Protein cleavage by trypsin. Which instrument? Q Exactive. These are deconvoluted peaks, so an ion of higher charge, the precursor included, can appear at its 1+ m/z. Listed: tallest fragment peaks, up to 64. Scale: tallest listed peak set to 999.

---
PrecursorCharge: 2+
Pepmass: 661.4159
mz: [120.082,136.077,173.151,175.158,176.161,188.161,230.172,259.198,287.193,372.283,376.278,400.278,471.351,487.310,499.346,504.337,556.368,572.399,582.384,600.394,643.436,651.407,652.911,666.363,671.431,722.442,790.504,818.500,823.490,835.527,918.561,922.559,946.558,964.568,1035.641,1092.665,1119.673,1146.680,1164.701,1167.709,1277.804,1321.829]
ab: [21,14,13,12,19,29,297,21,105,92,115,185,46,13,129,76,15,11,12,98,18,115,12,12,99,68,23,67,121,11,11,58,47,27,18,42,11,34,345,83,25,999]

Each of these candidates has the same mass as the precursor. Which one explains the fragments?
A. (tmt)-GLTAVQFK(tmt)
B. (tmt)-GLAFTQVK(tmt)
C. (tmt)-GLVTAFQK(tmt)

C, which is (tmt)-GLVTAFQK(tmt). b and y ion matches: 8 for A, 6 for B and 14 for C.

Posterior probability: 99%
Fragment ions:
120.082  immonium F
230.172  intact tag
259.198  a1+
287.193  b1+
372.283  a2+
376.278  y1+
400.278  b2+
471.351  a3+
487.310  y2-NH3+
499.346  b3+
504.337  y2+
572.399  a4+
582.384  b4-H2O+
600.394  b4+
643.436  a5+
651.407  y3+
652.911  precursor-NH3++
671.431  b5+
722.442  y4+
790.504  a6+
818.500  b6+
823.490  y5+
918.561  a7+
922.559  y6+
946.558  b7+
1035.641  y7+
1321.829  precursor+